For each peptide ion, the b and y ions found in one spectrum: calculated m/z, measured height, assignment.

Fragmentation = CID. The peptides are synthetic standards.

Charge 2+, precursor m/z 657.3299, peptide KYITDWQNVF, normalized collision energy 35
265.155 27 y2
292.166 5 b2
311.166 1 b5++
379.198 18 y3
404.205 3 b6++
405.250 71 b3
468.235 7 b7++
506.297 33 b4
507.256 39 y4
525.256 107 b8++
574.790 999 b9++
621.324 66 b5
693.336 28 y5
807.404 79 b6
808.362 39 y6
909.410 52 y7
935.462 73 b7
1022.494 9 y8
1049.505 89 b8
1148.573 83 b9
1185.557 6 y9

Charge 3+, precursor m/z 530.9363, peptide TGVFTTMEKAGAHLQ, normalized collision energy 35
159.076 22 b2
199.113 1 y3++
258.145 93 b3
260.160 10 y2
263.143 1 y5++
298.661 4 y6++
362.709 13 y7++
397.219 7 y3
405.213 21 b4
427.230 8 y8++
468.257 4 y4
492.750 27 y9++
498.247 5 b9++
506.261 9 b5
525.278 41 y5
543.274 43 y10++
593.798 185 y11++
596.315 23 y6
607.309 2 b6
667.332 999 y12++
716.866 551 y13++
722.866 40 b14++
724.410 6 y7
738.349 3 b7
745.377 183 y14++
853.453 4 y8
867.392 5 b8
984.493 2 y9
995.487 1 b9
1066.524 1 b10
1085.541 2 y10
1186.589 1 y11
1194.582 1 b12

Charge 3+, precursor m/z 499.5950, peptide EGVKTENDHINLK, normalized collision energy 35
147.113 65 y1
187.071 38 b2
244.166 28 y4++
258.145 40 b5++
260.197 68 y2
286.140 86 b3
312.695 819 y5++
370.208 144 y6++
374.240 225 y3
379.688 22 b7++
414.235 136 b4
427.230 487 y7++
437.201 11 b8++
491.751 440 y8++
505.731 58 b9++
515.282 38 b5
542.275 624 y9++
562.273 85 b10++
606.323 414 y10++
619.294 308 b11++
624.383 246 y5
644.325 124 b6
675.836 999 b12++
684.367 193 y12++
739.410 69 y6
758.368 44 b7
853.453 43 y7
873.395 54 b8
982.495 2 y8
1010.454 6 b9
1083.543 7 y9
1123.538 3 b10

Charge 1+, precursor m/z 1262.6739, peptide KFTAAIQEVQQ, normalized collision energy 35
374.203 4 y3
377.218 5 b3
448.255 4 b4
503.246 7 y4
519.293 35 b5
631.305 35 y5
632.377 199 b6
744.389 33 y6
760.435 143 b7
815.426 22 y7
886.463 12 y8
889.478 297 b8
987.511 36 y9
988.546 999 b9
1116.605 918 b10
1134.579 76 y10

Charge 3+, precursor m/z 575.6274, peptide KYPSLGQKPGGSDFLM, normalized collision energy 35
195.113 1 b3++
263.142 16 y2
292.166 4 b2
295.171 1 b5++
323.682 1 b6++
387.711 2 b7++
389.218 1 b3
410.211 2 y3
451.758 26 b8++
476.234 4 y9++
476.250 4 b4
500.285 47 b9++
540.263 5 y10++
557.306 10 b11++
568.774 2 y11++
589.334 5 b5
600.822 4 b12++
612.270 2 y5
625.316 2 y12++
646.356 7 b6
658.336 30 b13++
669.291 1 y6
717.358 4 y14++
726.313 2 y7
731.870 297 b14++
774.414 11 b7
788.412 999 b15++
798.890 5 y15++
823.365 17 y8
902.509 1 b8
951.460 2 y9
999.562 11 b9
1079.519 1 y10
1136.541 1 y11
1433.709 1 y14

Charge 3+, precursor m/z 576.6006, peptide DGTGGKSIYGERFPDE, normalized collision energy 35
173.056 12 b2
263.087 62 y2
274.103 84 b3
302.140 4 b7++
331.125 46 b4
332.158 6 y5++
358.682 15 b8++
360.140 484 y3
388.146 8 b5
396.680 34 y6++
425.190 290 y7++
440.214 145 b9++
468.725 46 b10++
506.722 410 y8++
507.209 668 y4
516.241 79 b6
533.246 64 b11++
563.264 19 y9++
603.273 21 b7
611.297 357 b12++
663.310 188 y5
670.828 35 y11++
684.831 460 b13++
699.338 285 y12++
716.357 230 b8
727.849 999 y13++
733.357 134 b14++
778.373 192 y14++
790.871 761 b15++
792.352 272 y6
806.884 8 y15++
849.374 669 y7
879.421 74 b9
936.442 12 b10
1012.437 135 y8
1065.485 1 b11
1212.553 1 y10

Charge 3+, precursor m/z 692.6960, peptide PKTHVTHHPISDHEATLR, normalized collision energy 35
195.129 1 y3++
226.155 84 b2
282.169 1 b5++
288.203 9 y2
295.169 2 y5++
327.203 27 b3
332.692 1 b6++
363.698 51 y6++
389.251 25 y3
401.222 5 b7++
421.212 25 y7++
460.288 174 y4
464.728 87 y8++
469.751 201 b8++
518.278 41 b9++
521.270 32 y9++
563.330 115 b5
569.796 727 y10++
574.820 178 b10++
589.330 92 y5
638.326 260 y11++
664.378 39 b6
675.849 221 b12++
706.855 42 y12++
726.389 443 y6
744.379 50 b13++
757.379 349 y13++
801.437 211 b7
806.913 152 y14++
808.900 106 b14++
841.416 84 y7
844.419 31 b15++
875.443 644 y15++
894.942 24 b16++
925.966 999 y16++
928.448 376 y8
938.495 450 b8
951.484 72 b17++
1035.548 1 b9
1041.532 69 y9
1138.585 544 y10
1148.632 7 b10
1235.664 2 b11
1275.644 39 y11
1350.691 20 b12
1412.703 8 y12
1513.751 8 y13
1612.819 1 y14

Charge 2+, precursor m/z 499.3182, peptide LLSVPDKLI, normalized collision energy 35
227.175 296 b2
245.186 22 y2
293.184 22 y5++
314.207 69 b3
373.281 8 y3
377.229 71 b7++
386.234 21 y7++
413.276 146 b4
433.771 112 b8++
442.776 28 y8++
488.308 9 y4
510.329 1 b5
585.361 999 y5
625.356 4 b6
684.429 79 y6
753.451 53 b7
771.461 866 y7
866.535 412 b8
884.545 17 y8

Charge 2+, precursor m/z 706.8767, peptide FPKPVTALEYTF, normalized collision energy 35
245.128 14 b2
267.134 421 y2
371.218 7 b7++
373.223 84 b3
427.760 30 b8++
430.197 158 y3
470.276 3 b4
492.282 156 b9++
559.240 174 y4
569.345 205 b5
573.813 420 b10++
584.816 14 y10++
624.337 999 b11++
633.342 106 y11++
670.392 112 b6
672.324 72 y5
741.429 180 b7
743.361 25 y6
844.409 55 y7
854.513 368 b8
943.477 1 y8
983.556 712 b9
1040.530 118 y9
1146.619 708 b10
1168.625 27 y10
1247.667 53 b11
1265.678 4 y11

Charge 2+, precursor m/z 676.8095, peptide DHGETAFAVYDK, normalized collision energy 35
253.093 389 b2
262.140 64 y2
306.125 8 b6++
310.115 68 b3
379.659 1 b7++
407.211 17 y7++
415.177 5 b8++
425.203 264 y3
439.157 115 b4
522.256 41 y9++
524.271 100 y4
540.205 43 b5
546.243 7 b10++
595.309 92 y5
603.757 5 b11++
611.242 114 b6
619.296 479 y11++
742.377 153 y6
758.310 74 b7
813.414 140 y7
829.348 135 b8
914.462 309 y8
928.416 280 b9
1043.504 147 y9
1091.479 108 b10
1100.526 999 y10
1206.506 97 b11

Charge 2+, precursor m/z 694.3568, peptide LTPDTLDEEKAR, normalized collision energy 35
215.139 7 b2
246.156 3 y2
312.192 2 b3
374.185 15 y6++
374.251 15 y3
427.219 4 b4
481.251 48 y8++
503.294 16 y4
528.266 5 b5
538.765 10 y9++
587.291 999 y10++
607.301 7 b11++
632.336 28 y5
637.815 53 y11++
641.350 15 b6
747.363 29 y6
756.377 8 b7
860.447 19 y7
885.420 2 b8
961.495 22 y8
1014.463 5 b9
1076.522 8 y9
1142.558 4 b10
1173.575 68 y10
1213.595 9 b11

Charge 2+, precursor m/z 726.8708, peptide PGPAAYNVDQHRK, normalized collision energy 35
252.134 27 b3
303.214 68 y2
323.171 180 b4
394.208 288 b5
440.273 176 y3
530.270 28 y8++
557.272 163 b6
568.331 999 y4
601.307 31 y10++
649.834 410 y11++
653.818 590 b12++
671.315 90 b7
678.344 620 y12++
683.358 439 y5
770.383 154 b8
782.427 139 y6
885.410 812 b9
896.470 305 y7
1013.469 44 b10
1059.533 407 y8
1130.570 219 y9
1150.528 89 b11
1201.607 42 y10
1298.660 12 y11
1306.629 24 b12
1355.682 12 y12

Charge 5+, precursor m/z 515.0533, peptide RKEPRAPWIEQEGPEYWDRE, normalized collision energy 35
148.060 8 y1
171.104 5 b4+++
207.627 5 b3++
210.098 8 y3++
223.138 3 b5+++
246.817 3 b6+++
256.153 3 b4++
279.168 1 b7+++
285.203 22 b2
303.138 398 y4++
304.162 85 y2
334.204 10 b5++
341.195 49 b8+++
369.722 272 b6++
378.889 253 b9+++
384.669 592 y5++
414.246 34 b3
418.248 29 b7++
419.188 649 y3
421.903 757 b10+++
464.590 412 b11+++
497.717 304 y7++
507.604 189 b12+++
511.288 4 b8++
511.299 4 b4
526.611 945 b13+++
558.962 110 b14+++
567.830 281 b9++
590.749 135 y9++
605.268 999 y4
632.352 250 b10++
654.778 238 y10++
667.400 13 b5
696.381 64 b11++
718.357 13 b17+++
719.299 156 y11++
738.437 4 b6
756.699 5 b18+++
760.902 62 b12++
763.019 14 y18+++
768.331 382 y5
775.842 5 y12++
789.413 102 b13++
835.490 4 b7
837.939 3 b14++
897.374 32 y6
902.460 85 b15++
917.408 1 y14++
994.427 9 y7
1021.569 1 b8
1051.448 5 y8
1079.503 1 y17++